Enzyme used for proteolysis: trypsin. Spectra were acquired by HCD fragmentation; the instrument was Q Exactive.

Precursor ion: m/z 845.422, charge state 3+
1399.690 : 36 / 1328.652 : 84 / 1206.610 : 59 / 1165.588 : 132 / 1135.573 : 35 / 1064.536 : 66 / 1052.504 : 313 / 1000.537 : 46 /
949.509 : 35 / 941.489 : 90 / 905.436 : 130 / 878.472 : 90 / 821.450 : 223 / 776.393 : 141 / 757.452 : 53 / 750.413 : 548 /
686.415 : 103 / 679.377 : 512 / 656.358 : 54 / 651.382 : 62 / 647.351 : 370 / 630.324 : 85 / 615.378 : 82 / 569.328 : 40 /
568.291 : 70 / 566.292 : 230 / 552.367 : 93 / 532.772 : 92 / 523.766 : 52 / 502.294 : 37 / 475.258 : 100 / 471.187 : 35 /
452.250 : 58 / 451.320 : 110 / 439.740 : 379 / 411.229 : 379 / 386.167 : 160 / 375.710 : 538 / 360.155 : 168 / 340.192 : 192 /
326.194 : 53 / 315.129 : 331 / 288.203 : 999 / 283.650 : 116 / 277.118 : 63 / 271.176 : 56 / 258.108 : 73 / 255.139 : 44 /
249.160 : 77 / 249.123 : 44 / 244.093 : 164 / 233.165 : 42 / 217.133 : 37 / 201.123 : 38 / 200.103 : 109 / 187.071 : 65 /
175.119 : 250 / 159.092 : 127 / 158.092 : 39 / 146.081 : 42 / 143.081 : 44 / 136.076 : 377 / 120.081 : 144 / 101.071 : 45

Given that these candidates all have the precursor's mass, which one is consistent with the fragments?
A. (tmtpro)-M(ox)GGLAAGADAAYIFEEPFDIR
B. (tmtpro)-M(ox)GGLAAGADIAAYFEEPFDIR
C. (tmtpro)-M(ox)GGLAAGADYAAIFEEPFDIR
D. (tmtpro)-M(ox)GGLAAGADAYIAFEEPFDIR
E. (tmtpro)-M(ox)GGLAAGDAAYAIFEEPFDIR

Chosen: A ((tmtpro)-M(ox)GGLAAGADAAYIFEEPFDIR). The b and y ion matches total 19 for A, 14 for B, 15 for C, 16 for D and 16 for E.

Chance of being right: 0.99
Fragment assignments: 175.119: y1 +R; 288.203: y2 +I; 647.351: y5 +PFD; 776.393: y6 +E; 905.436: y7 +E; 1052.504: y8 +F; 1165.588: y9 +I; 1328.652: y10 +Y; 1399.690: y11 +A; 452.250: b1 +(tmtpro)-M(ox); 566.292: b3 +GG; 679.377: b4 +L; 750.413: b5 +A; 821.450: b6 +A; 878.472: b7 +G; 949.509: b8 +A; 1064.536: b9 +D; 1135.573: b10 +A; 1206.610: b11 +A; 158.092: y1-NH3; 271.176: y2-NH3; 630.324: y5-NH3; 502.294: b3-CH4SO; 615.378: b4-CH4SO; 686.415: b5-CH4SO; 757.452: b6-CH4SO; 1000.537: b9-CH4SO; 651.382: a4; 143.081: int AA; 187.071: int AD; 200.103: int AAG; 244.093: int GAD; 249.123: int FE-CO; 258.108: int ADA; 277.118: int FE; 315.129: int AGAD; 360.155: int PFD; 120.081: imm. F; 136.076: imm. Y